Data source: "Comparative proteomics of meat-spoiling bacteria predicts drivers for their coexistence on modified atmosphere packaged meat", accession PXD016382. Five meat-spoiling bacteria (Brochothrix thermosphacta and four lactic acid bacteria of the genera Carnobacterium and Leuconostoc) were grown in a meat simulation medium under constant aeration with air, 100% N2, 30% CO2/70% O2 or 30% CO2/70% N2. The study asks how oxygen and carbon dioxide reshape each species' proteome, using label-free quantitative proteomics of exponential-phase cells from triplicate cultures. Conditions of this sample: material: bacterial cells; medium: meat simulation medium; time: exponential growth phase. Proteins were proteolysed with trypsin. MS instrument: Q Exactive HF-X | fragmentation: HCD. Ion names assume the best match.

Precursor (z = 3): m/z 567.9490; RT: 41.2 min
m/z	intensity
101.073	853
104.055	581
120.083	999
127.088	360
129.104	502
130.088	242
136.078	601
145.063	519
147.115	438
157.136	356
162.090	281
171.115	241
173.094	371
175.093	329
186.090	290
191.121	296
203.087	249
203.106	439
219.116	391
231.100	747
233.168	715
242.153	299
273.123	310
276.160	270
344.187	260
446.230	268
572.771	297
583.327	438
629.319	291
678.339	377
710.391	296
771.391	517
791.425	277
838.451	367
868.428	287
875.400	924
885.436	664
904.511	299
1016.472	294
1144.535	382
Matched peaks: 101.073 (imm(Q)), 104.055 (imm(M)), 129.104 (y1-H2O), 130.088 (y1-NH3), 145.063 (b2), 147.115 (y1), 242.153 (int(ALG)), 273.123 (b3), 276.160 (y2), 572.771 (y11 2+), 583.327 (y5), 629.319 (y12 2+), 771.391 (y7), 885.436 (y8), 1016.472 (y9), 1144.535 (y11)
Peptide call: SGQTALGAMNGMGHIEK
Probability correct: 0.99
Other possibilities: none in contention
Elemental formula: C69H116N22O24S2
Calculated mass: 1700.7974 Da
Precursor mass error: +16.3 ppm
Explained intensity: 41%
Cleavages seen: 10 of 16
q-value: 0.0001
Precursor neutral mass: 1700.825 Da
Residues the ladder does not order: S1-G2, T4-A5, G7-A8, G11-M12, G13-I15